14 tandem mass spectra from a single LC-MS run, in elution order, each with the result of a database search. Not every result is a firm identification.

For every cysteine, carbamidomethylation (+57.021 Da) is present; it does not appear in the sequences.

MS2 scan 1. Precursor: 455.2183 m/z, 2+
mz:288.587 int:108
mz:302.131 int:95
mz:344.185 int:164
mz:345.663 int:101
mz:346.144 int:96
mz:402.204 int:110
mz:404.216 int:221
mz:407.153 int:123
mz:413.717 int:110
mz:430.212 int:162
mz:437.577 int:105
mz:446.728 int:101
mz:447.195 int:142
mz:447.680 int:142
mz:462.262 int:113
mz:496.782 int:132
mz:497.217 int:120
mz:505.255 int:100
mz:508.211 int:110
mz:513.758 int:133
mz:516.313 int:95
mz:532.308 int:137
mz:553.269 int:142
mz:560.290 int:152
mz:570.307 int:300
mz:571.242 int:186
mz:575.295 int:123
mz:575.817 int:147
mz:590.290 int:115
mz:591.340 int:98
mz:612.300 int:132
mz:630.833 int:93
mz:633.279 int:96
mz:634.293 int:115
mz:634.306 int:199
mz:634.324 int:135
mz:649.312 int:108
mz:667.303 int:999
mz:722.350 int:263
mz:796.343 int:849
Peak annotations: 407.153 = int(YDQ), 667.303 = y5, 796.343 = y6
Peptide call: IEYDQNK 0.35

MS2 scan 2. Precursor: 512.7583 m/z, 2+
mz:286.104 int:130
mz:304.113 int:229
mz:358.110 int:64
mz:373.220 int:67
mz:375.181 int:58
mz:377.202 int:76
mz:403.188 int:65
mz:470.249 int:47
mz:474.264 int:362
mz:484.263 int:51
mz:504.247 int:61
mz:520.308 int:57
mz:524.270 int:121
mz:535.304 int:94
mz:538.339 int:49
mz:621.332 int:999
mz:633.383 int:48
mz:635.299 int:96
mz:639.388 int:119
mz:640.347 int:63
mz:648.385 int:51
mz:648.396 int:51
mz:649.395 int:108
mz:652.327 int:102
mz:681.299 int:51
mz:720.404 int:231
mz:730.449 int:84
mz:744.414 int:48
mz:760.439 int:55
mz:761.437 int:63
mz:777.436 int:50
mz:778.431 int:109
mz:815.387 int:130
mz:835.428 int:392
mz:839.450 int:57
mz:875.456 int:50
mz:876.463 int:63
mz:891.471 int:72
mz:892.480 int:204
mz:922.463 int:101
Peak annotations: 286.104 = b3-H2O, 304.113 = b3, 373.220 = y3, 403.188 = b4, 474.264 = y4, 621.332 = y5, 720.404 = y6, 835.428 = y7, 922.463 = y8
Peptide call: TSDVFTTPR with an M+1 precursor 0.90
Order not shown by the fragments: T7-R9

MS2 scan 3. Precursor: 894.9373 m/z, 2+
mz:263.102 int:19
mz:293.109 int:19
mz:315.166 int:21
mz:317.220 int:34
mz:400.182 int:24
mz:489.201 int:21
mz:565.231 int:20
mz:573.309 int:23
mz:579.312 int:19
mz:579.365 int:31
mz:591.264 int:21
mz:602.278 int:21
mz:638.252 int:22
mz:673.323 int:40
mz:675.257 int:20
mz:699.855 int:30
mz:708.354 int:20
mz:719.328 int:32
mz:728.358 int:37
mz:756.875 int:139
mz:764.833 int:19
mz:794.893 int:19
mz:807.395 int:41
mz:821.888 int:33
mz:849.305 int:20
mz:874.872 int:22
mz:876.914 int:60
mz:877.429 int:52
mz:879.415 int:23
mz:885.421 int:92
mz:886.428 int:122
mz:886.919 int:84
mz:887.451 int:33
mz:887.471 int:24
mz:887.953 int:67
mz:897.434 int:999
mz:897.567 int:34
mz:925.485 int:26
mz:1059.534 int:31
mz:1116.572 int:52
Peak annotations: no assignments
Peptide call: unknown

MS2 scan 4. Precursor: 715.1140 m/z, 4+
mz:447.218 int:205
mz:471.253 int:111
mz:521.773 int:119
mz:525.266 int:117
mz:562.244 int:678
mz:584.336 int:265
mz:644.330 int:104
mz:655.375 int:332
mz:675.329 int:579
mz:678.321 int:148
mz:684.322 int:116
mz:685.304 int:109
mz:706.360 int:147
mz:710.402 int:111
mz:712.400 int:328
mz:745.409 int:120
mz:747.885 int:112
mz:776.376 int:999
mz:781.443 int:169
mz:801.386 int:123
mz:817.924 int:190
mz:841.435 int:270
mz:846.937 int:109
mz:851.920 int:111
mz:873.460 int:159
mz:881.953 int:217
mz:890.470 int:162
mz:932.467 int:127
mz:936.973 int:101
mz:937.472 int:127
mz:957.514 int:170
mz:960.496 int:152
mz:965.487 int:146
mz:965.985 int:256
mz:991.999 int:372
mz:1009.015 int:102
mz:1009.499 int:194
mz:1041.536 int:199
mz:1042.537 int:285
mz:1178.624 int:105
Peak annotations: no assignments
Peptide call: unknown

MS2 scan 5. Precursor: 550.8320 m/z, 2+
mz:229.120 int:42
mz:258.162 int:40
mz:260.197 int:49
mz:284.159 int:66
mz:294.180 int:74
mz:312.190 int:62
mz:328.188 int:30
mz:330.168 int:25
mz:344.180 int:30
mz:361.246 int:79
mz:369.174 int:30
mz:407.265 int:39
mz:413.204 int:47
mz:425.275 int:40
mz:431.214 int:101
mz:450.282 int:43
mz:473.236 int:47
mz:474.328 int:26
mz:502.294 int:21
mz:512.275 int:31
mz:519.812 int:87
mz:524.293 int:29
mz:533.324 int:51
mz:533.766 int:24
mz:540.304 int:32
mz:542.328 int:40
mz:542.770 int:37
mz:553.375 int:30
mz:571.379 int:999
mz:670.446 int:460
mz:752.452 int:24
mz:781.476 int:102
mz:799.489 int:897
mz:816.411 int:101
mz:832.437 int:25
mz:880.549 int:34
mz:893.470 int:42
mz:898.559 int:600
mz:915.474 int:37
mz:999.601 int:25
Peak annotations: 284.159 = b3-H2O, 294.180 = int(PIT-H2O), 312.190 = int(PIT), 413.204 = b4-H2O, 425.275 = int(LPIT), 431.214 = b4, 670.446 = y6, 781.476 = y7-H2O, 799.489 = y7, 880.549 = y8-H2O, 898.559 = y8, 999.601 = y9
Peptide call: TTVELPITVK 0.85
Order not shown by the fragments: L5-K10

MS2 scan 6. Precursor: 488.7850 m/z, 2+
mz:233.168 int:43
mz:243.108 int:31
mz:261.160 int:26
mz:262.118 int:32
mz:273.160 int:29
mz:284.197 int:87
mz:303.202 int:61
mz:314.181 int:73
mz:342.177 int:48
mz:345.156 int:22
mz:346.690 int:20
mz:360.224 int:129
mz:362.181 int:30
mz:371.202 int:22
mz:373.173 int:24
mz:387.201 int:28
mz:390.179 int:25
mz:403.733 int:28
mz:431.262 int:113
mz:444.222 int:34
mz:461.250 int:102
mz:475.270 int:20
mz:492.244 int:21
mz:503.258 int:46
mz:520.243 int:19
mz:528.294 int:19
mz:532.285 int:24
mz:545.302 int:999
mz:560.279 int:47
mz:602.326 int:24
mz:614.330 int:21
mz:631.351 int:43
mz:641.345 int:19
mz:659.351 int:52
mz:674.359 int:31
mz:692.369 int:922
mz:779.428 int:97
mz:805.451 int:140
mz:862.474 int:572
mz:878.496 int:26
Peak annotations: no assignments
Peptide call: no confident match

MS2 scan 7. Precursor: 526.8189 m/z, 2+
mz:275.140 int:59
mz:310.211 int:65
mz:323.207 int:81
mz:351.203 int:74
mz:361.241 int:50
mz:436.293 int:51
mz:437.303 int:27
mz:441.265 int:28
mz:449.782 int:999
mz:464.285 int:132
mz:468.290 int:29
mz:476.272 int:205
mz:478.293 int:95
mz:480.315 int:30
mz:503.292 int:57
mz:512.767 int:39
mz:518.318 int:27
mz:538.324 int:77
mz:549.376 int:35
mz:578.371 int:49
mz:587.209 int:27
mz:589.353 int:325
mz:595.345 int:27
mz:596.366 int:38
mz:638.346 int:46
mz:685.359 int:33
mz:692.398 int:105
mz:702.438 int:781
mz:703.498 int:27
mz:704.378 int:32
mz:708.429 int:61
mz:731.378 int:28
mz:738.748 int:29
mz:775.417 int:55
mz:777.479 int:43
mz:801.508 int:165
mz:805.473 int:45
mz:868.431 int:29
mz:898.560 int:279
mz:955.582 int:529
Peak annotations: no assignments
Peptide call: no reliable match

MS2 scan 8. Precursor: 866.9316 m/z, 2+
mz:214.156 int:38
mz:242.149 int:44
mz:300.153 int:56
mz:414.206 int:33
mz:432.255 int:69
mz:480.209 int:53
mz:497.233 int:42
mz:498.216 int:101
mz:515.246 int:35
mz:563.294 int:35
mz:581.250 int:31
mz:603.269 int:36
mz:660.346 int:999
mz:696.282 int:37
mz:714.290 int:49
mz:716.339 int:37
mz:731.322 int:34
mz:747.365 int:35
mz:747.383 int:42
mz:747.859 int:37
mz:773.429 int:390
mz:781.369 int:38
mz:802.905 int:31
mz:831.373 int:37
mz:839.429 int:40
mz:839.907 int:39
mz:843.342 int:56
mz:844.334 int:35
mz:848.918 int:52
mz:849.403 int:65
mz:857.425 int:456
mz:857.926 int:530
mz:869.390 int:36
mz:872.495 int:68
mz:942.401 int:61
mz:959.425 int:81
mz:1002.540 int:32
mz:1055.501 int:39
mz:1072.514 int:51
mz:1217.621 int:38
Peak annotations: no assignments
Peptide call: unknown
Part of the spectrum fits: QIDGTTDEVLPMGSLR, charge 2, m/z 866.43; its peaks: 242.149 = b2, 432.255 = y4, 515.246 = b5, 563.294 = y5, 660.346 = y6, 731.322 = b7, 773.429 = y7, 959.425 = b9, 1072.514 = b10, 1217.621 = y11

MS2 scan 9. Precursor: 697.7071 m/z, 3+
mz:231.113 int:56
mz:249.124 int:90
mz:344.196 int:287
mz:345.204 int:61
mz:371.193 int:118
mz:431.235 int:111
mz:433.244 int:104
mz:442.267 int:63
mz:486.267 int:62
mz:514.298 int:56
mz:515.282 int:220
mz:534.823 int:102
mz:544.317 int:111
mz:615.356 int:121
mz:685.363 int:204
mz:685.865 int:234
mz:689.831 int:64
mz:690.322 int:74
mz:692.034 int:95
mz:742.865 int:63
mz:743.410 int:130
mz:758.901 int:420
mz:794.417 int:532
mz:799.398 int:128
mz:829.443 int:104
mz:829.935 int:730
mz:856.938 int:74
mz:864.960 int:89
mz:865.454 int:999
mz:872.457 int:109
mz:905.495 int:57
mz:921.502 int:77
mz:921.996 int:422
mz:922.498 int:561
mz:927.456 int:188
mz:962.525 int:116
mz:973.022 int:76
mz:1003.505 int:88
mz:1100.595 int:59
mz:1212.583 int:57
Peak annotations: no assignments
Peptide call: not identified

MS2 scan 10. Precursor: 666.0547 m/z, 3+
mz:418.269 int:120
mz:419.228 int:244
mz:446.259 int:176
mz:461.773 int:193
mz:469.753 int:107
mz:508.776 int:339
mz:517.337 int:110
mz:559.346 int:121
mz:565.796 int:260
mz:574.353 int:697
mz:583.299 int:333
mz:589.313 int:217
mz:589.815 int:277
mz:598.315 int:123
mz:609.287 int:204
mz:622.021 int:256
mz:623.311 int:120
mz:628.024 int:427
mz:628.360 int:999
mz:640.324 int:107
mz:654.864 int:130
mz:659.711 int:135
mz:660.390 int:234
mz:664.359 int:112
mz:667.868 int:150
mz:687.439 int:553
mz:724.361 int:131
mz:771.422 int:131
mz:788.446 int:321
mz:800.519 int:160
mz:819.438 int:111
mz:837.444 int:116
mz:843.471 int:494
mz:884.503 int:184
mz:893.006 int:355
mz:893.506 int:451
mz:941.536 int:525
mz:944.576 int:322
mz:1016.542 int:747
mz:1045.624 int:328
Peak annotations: no assignments
Peptide call: no confident match
Part of the spectrum fits: IPVSTTHTITGSIIGVGLTK, charge 3, m/z 665.72; its peaks: 418.269 = y4, 517.337 = y5, 574.353 = y6, 687.439 = y7, 800.519 = y8, 837.444 = b8, 944.576 = y10, 1045.624 = y11

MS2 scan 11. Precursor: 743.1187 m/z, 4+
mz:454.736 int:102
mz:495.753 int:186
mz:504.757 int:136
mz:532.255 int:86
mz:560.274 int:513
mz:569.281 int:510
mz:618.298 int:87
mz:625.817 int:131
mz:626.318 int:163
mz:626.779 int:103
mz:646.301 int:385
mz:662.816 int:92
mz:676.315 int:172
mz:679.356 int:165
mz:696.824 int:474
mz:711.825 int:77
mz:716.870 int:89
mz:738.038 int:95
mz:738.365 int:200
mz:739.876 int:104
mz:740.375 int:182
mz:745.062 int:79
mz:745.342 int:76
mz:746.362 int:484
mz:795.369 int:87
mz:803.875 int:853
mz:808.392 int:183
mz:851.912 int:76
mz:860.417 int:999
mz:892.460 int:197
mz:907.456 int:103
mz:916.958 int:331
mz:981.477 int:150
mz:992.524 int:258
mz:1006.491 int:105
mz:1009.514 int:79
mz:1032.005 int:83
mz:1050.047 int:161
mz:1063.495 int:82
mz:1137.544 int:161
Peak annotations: no assignments
Peptide call: not identified

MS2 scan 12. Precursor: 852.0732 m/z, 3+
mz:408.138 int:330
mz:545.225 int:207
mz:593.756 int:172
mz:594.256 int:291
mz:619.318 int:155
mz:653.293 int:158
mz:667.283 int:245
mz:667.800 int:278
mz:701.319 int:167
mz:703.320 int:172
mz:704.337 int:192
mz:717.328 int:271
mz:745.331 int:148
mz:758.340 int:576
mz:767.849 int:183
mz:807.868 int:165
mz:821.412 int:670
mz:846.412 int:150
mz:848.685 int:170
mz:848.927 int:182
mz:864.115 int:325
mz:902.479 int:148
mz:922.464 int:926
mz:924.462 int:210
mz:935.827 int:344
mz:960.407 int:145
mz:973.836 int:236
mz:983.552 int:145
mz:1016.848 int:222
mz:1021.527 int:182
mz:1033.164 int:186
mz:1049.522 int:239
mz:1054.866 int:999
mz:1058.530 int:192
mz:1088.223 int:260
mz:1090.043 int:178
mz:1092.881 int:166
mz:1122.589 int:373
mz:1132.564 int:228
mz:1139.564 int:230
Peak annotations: no assignments
Peptide call: none found

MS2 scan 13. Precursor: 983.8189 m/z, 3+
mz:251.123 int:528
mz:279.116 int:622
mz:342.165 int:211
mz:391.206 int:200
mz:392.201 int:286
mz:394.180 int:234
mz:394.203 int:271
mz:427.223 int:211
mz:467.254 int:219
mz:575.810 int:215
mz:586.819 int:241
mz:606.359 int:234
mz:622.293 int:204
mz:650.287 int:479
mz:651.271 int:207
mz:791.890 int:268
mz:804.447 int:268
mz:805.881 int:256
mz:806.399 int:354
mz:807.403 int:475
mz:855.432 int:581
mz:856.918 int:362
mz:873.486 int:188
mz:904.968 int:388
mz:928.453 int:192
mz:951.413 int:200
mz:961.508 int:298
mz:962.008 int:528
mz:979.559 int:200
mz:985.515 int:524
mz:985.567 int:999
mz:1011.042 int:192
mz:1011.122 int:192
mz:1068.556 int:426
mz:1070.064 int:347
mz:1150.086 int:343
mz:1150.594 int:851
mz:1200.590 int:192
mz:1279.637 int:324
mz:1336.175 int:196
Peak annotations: no assignments
Peptide call: no peptide assigned

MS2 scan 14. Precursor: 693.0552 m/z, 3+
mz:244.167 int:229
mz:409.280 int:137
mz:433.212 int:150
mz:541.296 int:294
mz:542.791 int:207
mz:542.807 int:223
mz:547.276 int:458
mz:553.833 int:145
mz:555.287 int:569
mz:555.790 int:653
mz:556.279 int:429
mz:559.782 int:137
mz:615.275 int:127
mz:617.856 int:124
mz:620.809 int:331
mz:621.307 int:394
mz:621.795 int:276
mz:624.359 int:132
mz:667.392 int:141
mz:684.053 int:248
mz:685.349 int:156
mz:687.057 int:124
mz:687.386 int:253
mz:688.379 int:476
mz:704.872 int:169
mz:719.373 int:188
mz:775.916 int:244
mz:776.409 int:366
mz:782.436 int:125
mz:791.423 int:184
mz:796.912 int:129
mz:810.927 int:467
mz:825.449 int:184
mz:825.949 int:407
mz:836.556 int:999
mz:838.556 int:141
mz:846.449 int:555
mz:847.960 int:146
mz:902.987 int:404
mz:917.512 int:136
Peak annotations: no assignments
Peptide call: unassigned

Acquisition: Sample source (organism): Flavobacterium sp. F52. Enzymatic digestion was performed using trypsin. These spectra were measured on Orbitrap Fusion.